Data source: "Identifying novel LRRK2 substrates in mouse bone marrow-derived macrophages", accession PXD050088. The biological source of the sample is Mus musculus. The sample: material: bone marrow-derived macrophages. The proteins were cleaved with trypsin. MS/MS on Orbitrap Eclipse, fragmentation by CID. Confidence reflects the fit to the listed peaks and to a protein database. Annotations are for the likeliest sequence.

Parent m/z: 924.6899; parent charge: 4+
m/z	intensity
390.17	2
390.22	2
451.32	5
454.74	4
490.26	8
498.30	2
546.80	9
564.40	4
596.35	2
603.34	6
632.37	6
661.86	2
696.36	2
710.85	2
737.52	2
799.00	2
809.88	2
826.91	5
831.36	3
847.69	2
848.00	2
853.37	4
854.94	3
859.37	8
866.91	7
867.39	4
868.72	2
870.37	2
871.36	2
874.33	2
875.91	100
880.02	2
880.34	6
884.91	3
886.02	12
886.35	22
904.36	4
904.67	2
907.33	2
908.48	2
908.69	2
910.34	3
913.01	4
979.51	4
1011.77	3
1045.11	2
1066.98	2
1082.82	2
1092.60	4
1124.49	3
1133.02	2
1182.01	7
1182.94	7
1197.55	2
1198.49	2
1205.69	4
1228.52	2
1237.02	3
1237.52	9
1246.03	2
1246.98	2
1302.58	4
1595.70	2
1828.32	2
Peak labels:
mz,ion
1237.52,y17-NH3++
1182.01,y16++
632.37,b4
451.32,y1
1205.69,b9
564.40,y2
979.51,b7
1092.60,b8
1302.58,y18++
1237.02,y17-H2O++
1124.49,y15++
596.35,y7++
868.72,y18+++
1133.02,y16-H3PO4++
1246.03,y17++
1066.98,y14++
908.48,b6
Likeliest peptide: (+304.21)-GGNVFEALIQDDS(+79.97)EEEEEEEENRVLK(+304.21)
ID confidence: probable
Theoretical neutral mass: 3694.7384 Da | Share of listed intensity explained: 19% | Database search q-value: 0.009 | Species: Mus musculus | Measured neutral mass: 3694.730 Da | Residues whose order the peaks leave open: G1-V4, F5-E6, S13-E19, E20-V24